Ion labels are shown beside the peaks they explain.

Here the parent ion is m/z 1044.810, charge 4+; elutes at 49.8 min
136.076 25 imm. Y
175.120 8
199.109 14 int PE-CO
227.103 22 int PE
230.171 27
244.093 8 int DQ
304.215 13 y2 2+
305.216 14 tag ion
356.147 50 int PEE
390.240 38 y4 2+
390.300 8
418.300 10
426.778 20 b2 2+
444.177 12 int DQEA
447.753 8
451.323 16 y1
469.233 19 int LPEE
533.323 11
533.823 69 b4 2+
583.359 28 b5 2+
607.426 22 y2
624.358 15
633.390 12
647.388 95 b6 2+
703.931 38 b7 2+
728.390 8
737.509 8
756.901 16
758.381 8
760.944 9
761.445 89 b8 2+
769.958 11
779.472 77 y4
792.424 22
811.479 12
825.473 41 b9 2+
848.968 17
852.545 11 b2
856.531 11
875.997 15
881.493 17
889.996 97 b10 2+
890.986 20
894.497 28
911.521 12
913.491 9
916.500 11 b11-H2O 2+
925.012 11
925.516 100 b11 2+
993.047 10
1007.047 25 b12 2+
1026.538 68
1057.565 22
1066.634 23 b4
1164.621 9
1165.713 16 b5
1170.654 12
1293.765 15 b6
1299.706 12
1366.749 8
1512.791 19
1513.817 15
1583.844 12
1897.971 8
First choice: [+304.2071]-K[+304.2071]DVDVQIDQEAYLPEEIAGGVEIYNGDRK[+304.2071] (good)
PTMs: a TMTpro tag on the N-terminus, a TMTpro tag on K1 and a TMTpro tag on K29; Share of listed intensity explained: 66%; Backbone bonds with an ion: 13 of 28; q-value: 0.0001; Species: Mus musculus

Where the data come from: Sampled organism(s): Mus musculus. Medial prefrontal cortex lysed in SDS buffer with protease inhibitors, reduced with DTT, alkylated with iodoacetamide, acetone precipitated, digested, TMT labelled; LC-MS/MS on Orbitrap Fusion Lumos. Conditions of this sample: material: medial prefrontal cortex. The digesting enzyme was trypsin. Acquisition was done on Orbitrap Fusion Lumos.